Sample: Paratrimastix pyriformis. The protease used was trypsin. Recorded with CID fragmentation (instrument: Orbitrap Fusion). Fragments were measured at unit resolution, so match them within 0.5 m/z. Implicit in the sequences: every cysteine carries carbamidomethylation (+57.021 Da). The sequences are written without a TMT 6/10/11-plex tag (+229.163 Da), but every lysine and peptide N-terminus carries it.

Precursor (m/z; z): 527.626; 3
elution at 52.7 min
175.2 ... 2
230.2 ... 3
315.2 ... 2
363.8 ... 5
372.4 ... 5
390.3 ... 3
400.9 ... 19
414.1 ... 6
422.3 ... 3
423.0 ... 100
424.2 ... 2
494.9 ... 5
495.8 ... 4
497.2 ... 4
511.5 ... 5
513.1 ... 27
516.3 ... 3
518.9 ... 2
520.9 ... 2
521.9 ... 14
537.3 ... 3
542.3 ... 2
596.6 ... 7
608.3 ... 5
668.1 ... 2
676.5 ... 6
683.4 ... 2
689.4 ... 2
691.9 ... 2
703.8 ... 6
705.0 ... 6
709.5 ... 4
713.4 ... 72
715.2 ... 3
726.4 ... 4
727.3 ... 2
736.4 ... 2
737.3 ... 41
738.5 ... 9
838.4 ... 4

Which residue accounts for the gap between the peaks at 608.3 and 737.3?
The two peaks differ by 129.0; this matches glutamate (E), residue mass 129.0.

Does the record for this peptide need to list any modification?
Negative.

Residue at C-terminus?
Arginine, R.

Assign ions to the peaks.
372.4  y4^2+
423.0  y5^2+ +T
596.6  y8^2+ +FAE
390.3  b1 +C
537.3  b2 +F
608.3  b3 +A
737.3  b4 +E
838.4  b5 +T
703.8  b8^2+ +PNK
516.3  b7-H2O^2+
521.9  parent-H2O^3+

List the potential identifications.
CFAETPNKR - 99%